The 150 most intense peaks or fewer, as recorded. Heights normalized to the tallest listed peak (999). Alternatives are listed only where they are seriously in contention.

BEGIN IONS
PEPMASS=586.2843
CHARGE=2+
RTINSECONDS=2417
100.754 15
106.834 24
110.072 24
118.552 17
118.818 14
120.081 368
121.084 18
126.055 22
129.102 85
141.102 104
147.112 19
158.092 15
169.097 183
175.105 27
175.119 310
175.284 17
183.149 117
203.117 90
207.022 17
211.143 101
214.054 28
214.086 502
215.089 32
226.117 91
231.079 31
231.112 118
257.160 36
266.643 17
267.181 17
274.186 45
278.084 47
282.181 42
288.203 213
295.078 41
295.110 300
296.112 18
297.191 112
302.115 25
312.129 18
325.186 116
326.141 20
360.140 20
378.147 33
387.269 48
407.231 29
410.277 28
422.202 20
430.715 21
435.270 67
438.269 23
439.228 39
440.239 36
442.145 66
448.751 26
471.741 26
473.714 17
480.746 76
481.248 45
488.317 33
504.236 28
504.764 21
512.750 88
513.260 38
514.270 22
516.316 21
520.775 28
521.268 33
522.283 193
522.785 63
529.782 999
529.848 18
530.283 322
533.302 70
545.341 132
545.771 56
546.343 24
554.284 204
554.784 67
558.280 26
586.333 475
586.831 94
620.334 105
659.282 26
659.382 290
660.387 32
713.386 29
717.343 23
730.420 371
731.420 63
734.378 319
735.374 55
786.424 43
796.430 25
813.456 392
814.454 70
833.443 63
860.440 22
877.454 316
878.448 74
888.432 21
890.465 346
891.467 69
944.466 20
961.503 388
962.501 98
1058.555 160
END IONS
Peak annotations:
- 120.08: immonium F
- 121.08: immonium F+i
- 158.09: y1-NH3
- 175.12: y1
- 231.11: b2-CH4SO
- 257.16: y2-NH3
- 274.19: y2
- 295.11: b2
- 296.11: b2+i
- 378.15: b3-CH4SO
- 387.27: y3
- 407.23: y8-CH4SO(2+)
- 430.72: y8-NH3(2+)
- 439.23: y8(2+)
- 442.15: b3
- 480.75: y9-CH4SO(2+)
- 481.25: y9-CH4SO(2+)+i
- 488.32: y4
- 504.24: y9-NH3(2+)
- 512.75: y9(2+)
- 545.34: y5
- 546.34: y5+i
- 554.28: parent-CH4SO(2+)
- 554.78: parent-CH4SO(2+)+i
- 659.38: y6
- 660.39: y6+i
- 713.39: y7-NH3
- 730.42: y7
- 731.42: y7+i
- 813.46: y8-CH4SO
- 814.45: y8-CH4SO+i
- 877.45: y8
Possible sequences: {"FM(+15.99)M(+15.99)ANGTLVR": "very strong, 99%"}
Modifications: oxidation on M2 and oxidation on M3
Calculated monoisotopic mass: 1170.5526 Da
Matched intensity: 35%
Bond coverage: 9 of 9
Organism: Marchantia polymorpha
Order taken from the database: none
Apparently also in the isolation window: IPAGVNSGSTLR/2 at m/z 586.32, with b2 211.14, b3 282.18, y2 288.20, b5 438.27, y5 533.30, y6 620.33, y7 734.38, y8 833.44, y9 890.47, y10 961.50, y11 1058.56

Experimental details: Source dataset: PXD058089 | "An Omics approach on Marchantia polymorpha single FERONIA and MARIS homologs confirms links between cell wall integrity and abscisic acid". The sample material stems from Marchantia polymorpha. enzyme=trypsin. Instrument: Q Exactive Plus (fragmentation by HCD).